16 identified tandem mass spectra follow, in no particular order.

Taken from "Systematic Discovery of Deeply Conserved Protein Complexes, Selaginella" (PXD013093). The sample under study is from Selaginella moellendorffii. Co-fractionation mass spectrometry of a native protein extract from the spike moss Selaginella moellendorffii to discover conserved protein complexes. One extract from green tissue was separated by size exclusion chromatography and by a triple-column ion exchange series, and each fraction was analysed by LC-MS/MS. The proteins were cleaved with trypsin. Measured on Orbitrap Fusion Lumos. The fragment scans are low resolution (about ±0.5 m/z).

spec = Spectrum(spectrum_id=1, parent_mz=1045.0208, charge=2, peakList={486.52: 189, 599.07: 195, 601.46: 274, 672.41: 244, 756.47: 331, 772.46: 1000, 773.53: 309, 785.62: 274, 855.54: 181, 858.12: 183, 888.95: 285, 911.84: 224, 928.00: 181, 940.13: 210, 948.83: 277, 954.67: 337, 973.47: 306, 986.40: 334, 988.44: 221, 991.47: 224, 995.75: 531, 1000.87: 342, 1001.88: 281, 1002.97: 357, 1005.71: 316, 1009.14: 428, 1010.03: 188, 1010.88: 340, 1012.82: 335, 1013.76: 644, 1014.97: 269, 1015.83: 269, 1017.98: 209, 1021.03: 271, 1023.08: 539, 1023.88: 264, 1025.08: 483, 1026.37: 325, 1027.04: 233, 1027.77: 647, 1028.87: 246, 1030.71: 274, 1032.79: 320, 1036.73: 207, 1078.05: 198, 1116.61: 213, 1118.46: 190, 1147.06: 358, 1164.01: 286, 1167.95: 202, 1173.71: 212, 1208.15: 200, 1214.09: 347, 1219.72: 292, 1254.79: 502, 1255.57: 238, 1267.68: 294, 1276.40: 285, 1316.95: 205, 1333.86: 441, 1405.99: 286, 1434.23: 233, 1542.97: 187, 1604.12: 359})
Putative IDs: {"LRDELENMSSEEAVPLTR": 0.90}
Elemental formula: C86H145N25O33S | Stretches of unproven order: L1-E6, M8-E11, E12-V14, P15-R18
Annotated peaks: 486.52: y4, 785.62: y7, 1219.72: y11, 1333.86: y12, 756.47: b6, 1604.12: b14

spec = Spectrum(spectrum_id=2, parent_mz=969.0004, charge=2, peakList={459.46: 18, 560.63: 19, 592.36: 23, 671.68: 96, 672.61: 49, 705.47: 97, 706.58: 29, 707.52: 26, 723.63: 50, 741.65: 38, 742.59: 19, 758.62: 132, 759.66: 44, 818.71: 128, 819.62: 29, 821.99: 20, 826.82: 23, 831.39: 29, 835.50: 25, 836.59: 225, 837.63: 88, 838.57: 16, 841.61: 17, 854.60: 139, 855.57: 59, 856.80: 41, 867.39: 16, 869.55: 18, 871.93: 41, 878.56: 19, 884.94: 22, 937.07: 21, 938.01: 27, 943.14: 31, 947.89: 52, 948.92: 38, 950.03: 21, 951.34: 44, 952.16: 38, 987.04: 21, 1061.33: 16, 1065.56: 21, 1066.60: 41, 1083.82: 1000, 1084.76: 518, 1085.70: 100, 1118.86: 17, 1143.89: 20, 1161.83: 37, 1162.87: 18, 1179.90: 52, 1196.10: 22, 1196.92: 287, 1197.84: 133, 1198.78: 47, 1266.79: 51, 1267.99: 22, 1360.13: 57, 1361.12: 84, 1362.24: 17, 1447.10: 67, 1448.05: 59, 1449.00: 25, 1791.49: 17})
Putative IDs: {"FETLSYLPDLSPDQIAK": 0.99}
Elemental formula: C89H137N19O29 | Source protein: Ribulose bisphosphate carboxylase small subunit, chloroplastic (RBCS, D8RKP5) | Location: 70-86 | Stretches of unproven order: F1-E2, T3-L4, P8-D9, P12-D13, Q14-K17
Annotated peaks: 459.46: y4, 671.68: y6, 758.62: y7, 1083.82: y10, 1196.92: y11, 1360.13: y12, 1447.10: y13, 831.39: y15^2, 854.60: b7, 1066.60: b9, 1266.79: b11, 723.63: b6-H2O, 836.59: b7-H2O, 1161.83: b10-H2O, 826.82: a7, 672.61: y6 M+1, 759.66: y7 M+1, 837.63: b7-H2O M+1, 855.57: b7 M+1, 1084.76: y10 M+1, 1162.87: b10-H2O M+1, 1197.84: y11 M+1, 1448.05: y13 M+1

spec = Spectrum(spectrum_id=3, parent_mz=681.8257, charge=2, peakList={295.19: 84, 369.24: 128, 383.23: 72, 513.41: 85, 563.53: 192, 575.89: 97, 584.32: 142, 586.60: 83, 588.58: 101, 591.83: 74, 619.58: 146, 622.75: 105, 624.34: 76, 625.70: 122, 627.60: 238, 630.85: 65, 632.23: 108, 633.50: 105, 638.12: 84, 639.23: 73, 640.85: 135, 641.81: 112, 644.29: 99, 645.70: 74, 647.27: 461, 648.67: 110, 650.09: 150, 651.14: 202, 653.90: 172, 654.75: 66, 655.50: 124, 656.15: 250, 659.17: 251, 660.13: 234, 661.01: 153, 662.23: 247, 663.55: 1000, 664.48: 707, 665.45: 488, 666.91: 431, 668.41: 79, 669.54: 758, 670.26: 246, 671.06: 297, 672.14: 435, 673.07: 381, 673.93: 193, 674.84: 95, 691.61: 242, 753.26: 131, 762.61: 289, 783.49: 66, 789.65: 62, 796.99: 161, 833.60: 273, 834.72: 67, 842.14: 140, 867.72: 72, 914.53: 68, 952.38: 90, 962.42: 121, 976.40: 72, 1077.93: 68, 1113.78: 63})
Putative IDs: {"TANNEAAQMSIGR": 0.99}
Elemental formula: C53H91N19O21S | Stretches of unproven order: T1-E5, M9-R13
Annotated peaks: 563.53: y5, 691.61: y6, 762.61: y7, 833.60: y8, 383.23: b4-H2O, 513.41: b5-NH3, 584.32: b6-NH3, 655.50: b7-NH3, 783.49: b8-NH3, 914.53: b9-NH3, 1113.78: b11-H2O, 834.72: y8 M+1

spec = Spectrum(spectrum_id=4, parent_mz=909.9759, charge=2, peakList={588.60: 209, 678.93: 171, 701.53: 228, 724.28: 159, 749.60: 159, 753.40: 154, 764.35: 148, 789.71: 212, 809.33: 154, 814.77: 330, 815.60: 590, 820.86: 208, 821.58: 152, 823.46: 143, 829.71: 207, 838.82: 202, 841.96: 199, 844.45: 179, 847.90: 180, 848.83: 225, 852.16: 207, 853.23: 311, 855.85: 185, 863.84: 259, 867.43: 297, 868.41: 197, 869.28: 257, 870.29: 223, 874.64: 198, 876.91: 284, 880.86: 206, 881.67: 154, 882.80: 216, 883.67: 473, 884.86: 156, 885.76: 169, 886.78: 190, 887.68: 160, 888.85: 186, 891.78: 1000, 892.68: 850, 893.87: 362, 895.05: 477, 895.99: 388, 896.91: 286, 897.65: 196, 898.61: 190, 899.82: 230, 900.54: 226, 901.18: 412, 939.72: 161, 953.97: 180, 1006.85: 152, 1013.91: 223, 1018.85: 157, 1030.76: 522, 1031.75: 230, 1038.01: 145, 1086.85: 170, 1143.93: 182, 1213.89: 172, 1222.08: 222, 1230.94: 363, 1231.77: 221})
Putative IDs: {"LATDTSSLNSQLAQLEK": 0.90}
Elemental formula: C76H131N21O30 | Source protein: Uncharacterized protein (SELMODRAFT_443876, D8S563) | Location: 78-94 | Stretches of unproven order: L1-S6, N9-S10, A13-K17
Annotated peaks: 588.60: y5, 701.53: y6, 829.71: y7, 1030.76: y9, 1143.93: y10, 1230.94: y11, 789.71: b8, 901.18: parent-H2O^2, 1031.75: y9 M+1

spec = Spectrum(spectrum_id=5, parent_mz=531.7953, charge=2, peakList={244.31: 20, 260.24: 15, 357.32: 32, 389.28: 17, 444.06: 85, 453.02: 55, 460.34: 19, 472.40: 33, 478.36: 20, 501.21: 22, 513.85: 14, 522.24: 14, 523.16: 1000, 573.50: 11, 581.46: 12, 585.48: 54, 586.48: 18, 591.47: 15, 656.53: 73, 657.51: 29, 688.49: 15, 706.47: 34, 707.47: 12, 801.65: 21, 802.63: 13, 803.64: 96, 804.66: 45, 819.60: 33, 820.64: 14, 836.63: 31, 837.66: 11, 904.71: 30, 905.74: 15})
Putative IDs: {"TGTFALDLPK": 0.99}
Elemental formula: C49H79N11O15 | Source protein: Photosystem II CP47 reaction center protein (psbB, C7B2H2) | Location: 128-137 | Stretches of unproven order: T1-G2, P9-K10
Annotated peaks: 244.31: y2, 357.32: y3, 472.40: y4, 585.48: y5, 656.53: y6, 803.64: y7, 904.71: y8, 453.02: y8^2, 478.36: b5, 591.47: b6, 706.47: b7, 819.60: b8, 444.06: y8-H2O^2, 688.49: b7-H2O, 801.65: b8-H2O, 523.16: parent-H2O^2, 586.48: y5 M+1, 657.51: y6 M+1, 707.47: b7 M+1, 802.63: b8-H2O M+1, 804.66: y7 M+1, 820.64: b8 M+1, 905.74: y8 M+1

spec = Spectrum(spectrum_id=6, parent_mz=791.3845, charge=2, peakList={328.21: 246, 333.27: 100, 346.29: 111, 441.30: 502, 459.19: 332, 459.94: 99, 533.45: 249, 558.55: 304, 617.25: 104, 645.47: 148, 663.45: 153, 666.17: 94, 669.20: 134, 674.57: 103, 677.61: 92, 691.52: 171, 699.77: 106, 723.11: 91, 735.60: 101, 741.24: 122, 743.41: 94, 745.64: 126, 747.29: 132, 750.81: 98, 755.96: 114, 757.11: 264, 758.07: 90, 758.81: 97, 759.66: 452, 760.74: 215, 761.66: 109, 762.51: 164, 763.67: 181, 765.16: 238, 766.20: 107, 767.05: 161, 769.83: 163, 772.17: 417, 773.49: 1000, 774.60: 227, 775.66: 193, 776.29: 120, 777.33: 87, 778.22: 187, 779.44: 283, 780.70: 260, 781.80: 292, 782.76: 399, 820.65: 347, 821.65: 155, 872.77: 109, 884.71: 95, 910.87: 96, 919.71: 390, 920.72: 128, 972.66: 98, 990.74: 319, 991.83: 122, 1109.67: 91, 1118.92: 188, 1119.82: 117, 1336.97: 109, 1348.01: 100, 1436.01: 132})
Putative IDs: {"SM(+15.99)TQQAVEM(+15.99)ANLVK": 0.99}
Elemental formula: C64H112N18O24S2 | Stretches of unproven order: S1-M2, T3-Q4, M9-A10, N11-K14
Annotated peaks: 691.52: y6, 820.65: y7, 919.71: y8, 990.74: y9, 1118.92: y10, 1348.01: y12, 663.45: b6, 762.51: b7, 1109.67: b10, 972.66: y9-H2O, 645.47: b6-H2O, 674.57: y6-NH3 or y12^2, 782.76: parent-H2O^2, 821.65: y7 M+1, 920.72: y8 M+1, 991.83: y9 M+1, 1119.82: y10 M+1

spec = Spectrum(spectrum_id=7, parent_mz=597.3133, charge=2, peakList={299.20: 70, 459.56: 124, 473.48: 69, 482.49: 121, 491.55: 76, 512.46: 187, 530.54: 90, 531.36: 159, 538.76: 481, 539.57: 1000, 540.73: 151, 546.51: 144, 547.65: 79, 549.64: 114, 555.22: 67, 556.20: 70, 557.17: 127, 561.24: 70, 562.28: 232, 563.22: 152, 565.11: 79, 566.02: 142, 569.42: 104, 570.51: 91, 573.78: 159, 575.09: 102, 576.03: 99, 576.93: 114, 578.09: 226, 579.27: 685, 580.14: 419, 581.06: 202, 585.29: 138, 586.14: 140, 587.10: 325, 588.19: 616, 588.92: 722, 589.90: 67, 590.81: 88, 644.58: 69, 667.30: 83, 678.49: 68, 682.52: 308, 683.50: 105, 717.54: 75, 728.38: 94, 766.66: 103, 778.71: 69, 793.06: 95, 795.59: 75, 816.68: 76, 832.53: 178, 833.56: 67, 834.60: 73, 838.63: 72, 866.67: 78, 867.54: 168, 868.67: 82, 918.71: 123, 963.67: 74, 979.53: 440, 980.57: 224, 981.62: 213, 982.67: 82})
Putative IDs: {"IVDALSTM(+15.99)ATR": 0.98}
Elemental formula: C49H88N14O18S | Source protein: Uncharacterized protein (SELMODRAFT_103525, D8RWZ7) | Location: 511-521 | Stretches of unproven order: I1-V2, S6-A9, T10-R11
Annotated peaks: 682.52: y6, 795.59: y7, 866.67: y8, 491.55: y9^2, 512.46: b5, 918.71: b9, 963.67: y9-H2O, 588.19: parent-H2O^2, 683.50: y6 M+1

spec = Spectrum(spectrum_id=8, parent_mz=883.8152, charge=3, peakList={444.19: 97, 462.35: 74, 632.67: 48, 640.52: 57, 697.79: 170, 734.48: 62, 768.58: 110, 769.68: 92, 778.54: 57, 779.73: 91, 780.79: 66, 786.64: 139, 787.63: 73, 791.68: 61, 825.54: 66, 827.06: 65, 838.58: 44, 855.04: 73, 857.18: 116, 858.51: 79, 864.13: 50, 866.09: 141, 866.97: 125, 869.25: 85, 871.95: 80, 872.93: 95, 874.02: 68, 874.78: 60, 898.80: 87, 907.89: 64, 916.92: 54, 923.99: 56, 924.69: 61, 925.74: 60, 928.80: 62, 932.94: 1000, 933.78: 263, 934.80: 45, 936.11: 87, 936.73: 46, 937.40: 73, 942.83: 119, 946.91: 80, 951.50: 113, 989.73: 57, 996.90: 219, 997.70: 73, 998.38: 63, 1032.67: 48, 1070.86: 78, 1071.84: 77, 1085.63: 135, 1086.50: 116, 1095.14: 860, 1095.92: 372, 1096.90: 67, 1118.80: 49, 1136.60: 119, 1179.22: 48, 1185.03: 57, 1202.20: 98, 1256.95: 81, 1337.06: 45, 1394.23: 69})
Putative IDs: {"FQSVPVQPGQTSPLLQYFGTLLTK": 0.90}
Elemental formula: C124H193N29O35 | Stretches of unproven order: F1-V4, P5-V6, P8-Q10, T11-S12, P13-L15, G19-K24
Annotated peaks: 632.67: y6, 779.73: y7, 942.83: y8, 1070.86: y9, 1394.23: y12, 697.79: y12^2, 791.68: y14^2, 932.94: y17^2, 996.90: y18^2, 462.35: b4, 786.64: b7, 1256.95: b12, 936.11: b17^2, 768.58: b7-H2O, 787.63: b7 M+1

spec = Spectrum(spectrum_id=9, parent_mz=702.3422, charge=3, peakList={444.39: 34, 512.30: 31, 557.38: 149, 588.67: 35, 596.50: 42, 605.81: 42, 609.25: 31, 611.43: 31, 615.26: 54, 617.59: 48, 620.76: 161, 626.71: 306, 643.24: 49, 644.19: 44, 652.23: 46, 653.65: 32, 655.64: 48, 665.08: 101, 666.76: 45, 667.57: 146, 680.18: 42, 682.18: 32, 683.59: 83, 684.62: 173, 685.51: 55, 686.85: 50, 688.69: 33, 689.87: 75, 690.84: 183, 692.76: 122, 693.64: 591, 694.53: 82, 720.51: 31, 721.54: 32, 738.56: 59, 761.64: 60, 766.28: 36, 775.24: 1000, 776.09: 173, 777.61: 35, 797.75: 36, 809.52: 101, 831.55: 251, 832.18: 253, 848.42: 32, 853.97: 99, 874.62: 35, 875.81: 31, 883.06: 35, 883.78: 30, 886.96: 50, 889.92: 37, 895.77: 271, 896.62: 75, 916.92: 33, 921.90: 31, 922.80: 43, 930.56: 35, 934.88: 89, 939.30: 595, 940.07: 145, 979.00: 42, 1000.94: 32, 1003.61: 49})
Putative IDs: {"DLSQLYGTDASLESIEAHR": 0.90}
Elemental formula: C89H141N25O34 | Stretches of unproven order: D1-L2, T8-R19
Annotated peaks: 665.08: y12^2, 693.64: y13^2, 775.24: y14^2, 831.55: y15^2, 895.77: y16^2, 939.30: y17^2, 626.71: y17^3, 557.38: b5

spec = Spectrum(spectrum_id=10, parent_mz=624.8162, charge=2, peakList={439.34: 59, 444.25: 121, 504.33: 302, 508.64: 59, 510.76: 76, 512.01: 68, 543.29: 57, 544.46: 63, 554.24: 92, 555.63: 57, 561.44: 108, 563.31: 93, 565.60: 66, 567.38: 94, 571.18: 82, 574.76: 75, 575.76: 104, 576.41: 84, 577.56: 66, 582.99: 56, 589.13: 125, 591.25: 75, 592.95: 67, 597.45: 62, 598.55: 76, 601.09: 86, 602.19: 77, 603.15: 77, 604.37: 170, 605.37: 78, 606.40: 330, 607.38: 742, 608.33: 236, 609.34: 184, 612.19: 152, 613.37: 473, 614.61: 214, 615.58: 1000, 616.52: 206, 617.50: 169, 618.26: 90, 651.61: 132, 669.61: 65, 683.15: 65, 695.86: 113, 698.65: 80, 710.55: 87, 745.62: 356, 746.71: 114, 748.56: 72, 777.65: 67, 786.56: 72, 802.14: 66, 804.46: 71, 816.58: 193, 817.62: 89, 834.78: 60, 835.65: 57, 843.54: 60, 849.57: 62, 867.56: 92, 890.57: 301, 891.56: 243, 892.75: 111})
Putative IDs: {"GM(+15.99)EVAGAIDTIR": 0.90}
Elemental formula: C51H89N15O19S | Stretches of unproven order: G1-V4, A7-R12
Annotated peaks: 745.62: y7, 816.58: y8, 561.44: b6, 543.29: b6-H2O, 504.33: y4 or b5, 615.58: parent-H2O^2, 746.71: y7 M+1, 817.62: y8 M+1

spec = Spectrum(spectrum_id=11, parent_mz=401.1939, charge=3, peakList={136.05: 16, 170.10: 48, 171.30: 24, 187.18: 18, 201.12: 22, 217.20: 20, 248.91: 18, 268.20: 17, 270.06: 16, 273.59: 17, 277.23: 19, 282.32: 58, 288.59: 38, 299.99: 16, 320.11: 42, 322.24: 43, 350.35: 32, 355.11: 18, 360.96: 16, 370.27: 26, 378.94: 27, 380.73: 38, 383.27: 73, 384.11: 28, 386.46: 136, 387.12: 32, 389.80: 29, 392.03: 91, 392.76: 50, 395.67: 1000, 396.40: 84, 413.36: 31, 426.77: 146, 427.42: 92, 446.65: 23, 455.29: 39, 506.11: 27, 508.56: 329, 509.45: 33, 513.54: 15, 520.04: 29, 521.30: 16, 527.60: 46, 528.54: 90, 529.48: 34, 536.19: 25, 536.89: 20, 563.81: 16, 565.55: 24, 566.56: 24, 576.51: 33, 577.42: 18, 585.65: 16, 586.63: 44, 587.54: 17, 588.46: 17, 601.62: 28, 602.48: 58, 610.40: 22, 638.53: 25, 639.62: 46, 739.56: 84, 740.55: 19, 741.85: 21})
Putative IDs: {"WYLYYHEK": 0.98}
Elemental formula: C61H76N12O14 | Stretches of unproven order: H6-E7
Annotated peaks: 413.36: y3, 739.56: y5, 370.27: y5^2, 426.77: y6^2, 508.56: y7^2, 528.54: b7^2, 386.46: b5-H2O^2, 322.24: a2, 740.55: y5 M+1

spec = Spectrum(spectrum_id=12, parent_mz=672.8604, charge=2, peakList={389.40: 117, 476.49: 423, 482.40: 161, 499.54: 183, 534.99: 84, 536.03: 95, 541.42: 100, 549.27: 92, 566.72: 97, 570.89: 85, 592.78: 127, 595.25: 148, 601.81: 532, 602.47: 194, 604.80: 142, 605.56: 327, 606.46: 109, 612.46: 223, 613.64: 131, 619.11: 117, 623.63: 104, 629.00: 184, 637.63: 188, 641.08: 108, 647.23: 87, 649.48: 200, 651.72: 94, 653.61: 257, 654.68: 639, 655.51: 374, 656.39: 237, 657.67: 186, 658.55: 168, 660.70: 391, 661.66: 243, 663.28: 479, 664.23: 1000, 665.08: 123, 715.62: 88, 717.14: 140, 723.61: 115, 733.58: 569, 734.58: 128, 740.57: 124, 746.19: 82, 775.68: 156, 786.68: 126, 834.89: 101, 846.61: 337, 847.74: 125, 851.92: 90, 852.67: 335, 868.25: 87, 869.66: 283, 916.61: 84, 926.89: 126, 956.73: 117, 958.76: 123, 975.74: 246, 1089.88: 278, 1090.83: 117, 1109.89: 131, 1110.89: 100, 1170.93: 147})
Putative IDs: {"AALNELQESLTR": 0.99}
Elemental formula: C56H97N17O21 | Source protein: Uncharacterized protein (SELMODRAFT_425597, D8STM0) | Location: 571-582 | Stretches of unproven order: A2-L3, L10-T11
Annotated peaks: 389.40: y3, 476.49: y4, 605.56: y5, 733.58: y6, 846.61: y7, 975.74: y8, 1089.88: y9, 637.63: y11^2, 499.54: b5, 612.46: b6, 740.57: b7, 869.66: b8, 956.73: b9, 1170.93: b11, 482.40: b5-NH3, 723.61: b7-NH3, 664.23: parent-H2O^2, 606.46: y5 M+1, 734.58: y6 M+1, 847.74: y7 M+1, 1090.83: y9 M+1

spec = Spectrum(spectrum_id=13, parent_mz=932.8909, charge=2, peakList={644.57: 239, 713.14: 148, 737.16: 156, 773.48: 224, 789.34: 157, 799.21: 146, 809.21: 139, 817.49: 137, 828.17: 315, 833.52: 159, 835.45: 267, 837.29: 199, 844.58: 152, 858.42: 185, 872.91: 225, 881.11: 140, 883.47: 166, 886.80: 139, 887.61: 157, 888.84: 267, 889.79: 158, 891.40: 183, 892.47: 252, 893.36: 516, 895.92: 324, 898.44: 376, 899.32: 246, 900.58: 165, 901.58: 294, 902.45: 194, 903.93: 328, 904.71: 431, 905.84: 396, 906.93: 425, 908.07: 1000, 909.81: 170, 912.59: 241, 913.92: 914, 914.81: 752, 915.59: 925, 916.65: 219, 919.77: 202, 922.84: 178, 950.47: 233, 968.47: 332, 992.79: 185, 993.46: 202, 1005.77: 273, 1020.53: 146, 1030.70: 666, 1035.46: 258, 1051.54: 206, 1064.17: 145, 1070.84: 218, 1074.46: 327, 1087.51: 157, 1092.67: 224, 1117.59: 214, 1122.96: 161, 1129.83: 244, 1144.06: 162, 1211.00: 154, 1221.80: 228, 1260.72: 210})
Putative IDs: {"SDGDTEMVDAAEPAAEEK": 0.90}
Elemental formula: C74H117N19O35S | Source protein: DEK C-terminal domain-containing protein (SELMODRAFT_414790, D8RUM3) | Location: 584-601 | Stretches of unproven order: S1-E6, P13-K18
Annotated peaks: 644.57: y6, 773.48: y7, 844.58: y8, 915.59: y9, 1030.70: y10, 1129.83: y11, 1260.72: y12, 835.45: b8, 950.47: b9, 1092.67: b11, 1221.80: b12, 817.49: b8-H2O, 916.65: y9 M+1

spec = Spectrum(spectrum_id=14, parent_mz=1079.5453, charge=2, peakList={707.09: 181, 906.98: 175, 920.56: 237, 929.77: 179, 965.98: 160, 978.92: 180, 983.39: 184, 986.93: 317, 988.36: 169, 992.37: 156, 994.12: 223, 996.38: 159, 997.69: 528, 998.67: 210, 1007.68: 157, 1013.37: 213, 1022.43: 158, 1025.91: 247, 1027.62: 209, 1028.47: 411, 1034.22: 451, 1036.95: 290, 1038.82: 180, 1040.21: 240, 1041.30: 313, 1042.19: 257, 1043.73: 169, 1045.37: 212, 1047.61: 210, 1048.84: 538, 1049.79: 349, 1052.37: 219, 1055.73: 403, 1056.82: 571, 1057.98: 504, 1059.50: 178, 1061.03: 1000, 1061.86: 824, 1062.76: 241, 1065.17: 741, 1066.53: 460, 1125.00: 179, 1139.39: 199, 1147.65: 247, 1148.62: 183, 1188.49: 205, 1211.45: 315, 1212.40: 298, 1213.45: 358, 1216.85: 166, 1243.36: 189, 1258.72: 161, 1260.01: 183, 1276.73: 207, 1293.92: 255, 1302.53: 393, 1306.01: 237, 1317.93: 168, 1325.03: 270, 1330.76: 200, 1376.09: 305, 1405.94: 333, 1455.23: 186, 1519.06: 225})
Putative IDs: {"DILNALIEEVKEEDGDVEK": 0.90}
Elemental formula: C92H152N22O37 | Stretches of unproven order: D1-E8, V10-K11, E12-K19
Annotated peaks: 920.56: y8, 1147.65: y10, 1276.73: y11, 1148.62: y10 M+1

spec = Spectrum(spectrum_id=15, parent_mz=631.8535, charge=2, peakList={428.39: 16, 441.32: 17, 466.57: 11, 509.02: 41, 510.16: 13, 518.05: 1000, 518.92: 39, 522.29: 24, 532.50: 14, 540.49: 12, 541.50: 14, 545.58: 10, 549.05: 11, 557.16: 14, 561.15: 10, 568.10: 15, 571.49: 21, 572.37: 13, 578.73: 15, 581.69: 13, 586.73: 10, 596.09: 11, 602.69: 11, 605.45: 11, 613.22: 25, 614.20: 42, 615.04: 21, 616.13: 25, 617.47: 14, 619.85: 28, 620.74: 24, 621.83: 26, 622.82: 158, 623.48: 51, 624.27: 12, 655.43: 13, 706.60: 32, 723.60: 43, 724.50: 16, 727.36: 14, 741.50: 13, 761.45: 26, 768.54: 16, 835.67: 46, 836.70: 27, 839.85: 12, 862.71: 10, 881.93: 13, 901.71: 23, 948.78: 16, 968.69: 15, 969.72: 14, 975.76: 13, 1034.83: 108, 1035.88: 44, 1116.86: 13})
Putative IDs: {"DIPTITQSLFK": 0.98}
Elemental formula: C58H95N13O18 | Source protein: Uncharacterized protein (SELMODRAFT_412624, D8RM36) | Location: 1065-1075 | Stretches of unproven order: D1-I2, P3-I5, T6-K11
Annotated peaks: 723.60: y6, 1034.83: y9, 518.05: y9^2, 706.60: y6-NH3, 724.50: y6 M+1, 1035.88: y9 M+1

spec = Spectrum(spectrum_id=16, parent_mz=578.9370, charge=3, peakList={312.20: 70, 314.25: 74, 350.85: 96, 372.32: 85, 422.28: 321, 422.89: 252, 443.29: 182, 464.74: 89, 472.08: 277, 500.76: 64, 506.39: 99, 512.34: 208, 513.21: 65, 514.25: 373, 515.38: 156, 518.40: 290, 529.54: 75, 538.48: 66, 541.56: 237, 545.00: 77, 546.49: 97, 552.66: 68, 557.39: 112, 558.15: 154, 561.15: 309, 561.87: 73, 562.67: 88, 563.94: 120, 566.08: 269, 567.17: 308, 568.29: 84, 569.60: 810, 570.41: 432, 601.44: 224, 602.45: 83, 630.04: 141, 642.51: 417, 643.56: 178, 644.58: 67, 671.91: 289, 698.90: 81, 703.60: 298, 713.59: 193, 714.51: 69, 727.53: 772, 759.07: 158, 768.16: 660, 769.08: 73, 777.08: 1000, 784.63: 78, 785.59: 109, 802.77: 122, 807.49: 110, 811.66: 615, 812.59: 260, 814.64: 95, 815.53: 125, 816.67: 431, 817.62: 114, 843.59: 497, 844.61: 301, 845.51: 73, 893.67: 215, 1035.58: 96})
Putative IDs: {"LSEM(+15.99)QTTLDVSSDHR": 0.99}
Elemental formula: C69H115N21O29S | Stretches of unproven order: E3-M4, S12-R15
Annotated peaks: 514.25: y4, 601.44: y5, 350.85: y6^2, 815.53: y7, 464.74: y8^2, 566.08: y10^2, 630.04: y11^2, 768.16: y13^2, 512.34: y13^3, 811.66: y14^2, 541.56: y14^3, 807.49: b7, 1035.58: b9, 518.40: b9^2, 703.60: y12^2 or b13-H2O^2, 602.45: y5 M+1